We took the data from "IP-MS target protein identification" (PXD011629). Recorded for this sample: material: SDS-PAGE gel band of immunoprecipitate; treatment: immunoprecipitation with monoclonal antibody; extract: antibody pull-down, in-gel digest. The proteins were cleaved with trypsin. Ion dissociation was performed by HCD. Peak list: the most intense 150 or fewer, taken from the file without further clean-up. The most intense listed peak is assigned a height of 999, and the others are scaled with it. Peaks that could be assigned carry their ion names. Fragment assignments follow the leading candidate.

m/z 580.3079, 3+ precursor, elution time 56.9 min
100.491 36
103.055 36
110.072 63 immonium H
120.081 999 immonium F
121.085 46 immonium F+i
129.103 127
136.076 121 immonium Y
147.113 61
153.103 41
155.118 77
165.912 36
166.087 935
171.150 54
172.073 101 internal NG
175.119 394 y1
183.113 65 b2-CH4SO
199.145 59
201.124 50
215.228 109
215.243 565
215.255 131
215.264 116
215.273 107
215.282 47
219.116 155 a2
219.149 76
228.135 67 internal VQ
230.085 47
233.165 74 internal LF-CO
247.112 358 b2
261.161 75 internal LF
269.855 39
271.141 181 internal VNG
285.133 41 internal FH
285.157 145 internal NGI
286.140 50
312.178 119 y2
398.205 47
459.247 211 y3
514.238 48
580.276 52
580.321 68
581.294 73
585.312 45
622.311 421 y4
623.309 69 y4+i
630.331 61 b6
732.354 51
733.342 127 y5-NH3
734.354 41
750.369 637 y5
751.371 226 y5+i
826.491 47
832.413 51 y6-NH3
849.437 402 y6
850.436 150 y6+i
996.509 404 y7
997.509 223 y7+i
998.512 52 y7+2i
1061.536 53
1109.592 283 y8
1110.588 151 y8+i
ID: VM[+15.9949]VNGILFVQYFHR, 0.99
PTMs: oxidation on M2
Explained intensity: 66%
Protein: Galectin-9 (LGALS9, O00182)
Protein positions: 112-125
Measured neutral mass: 1737.902 Da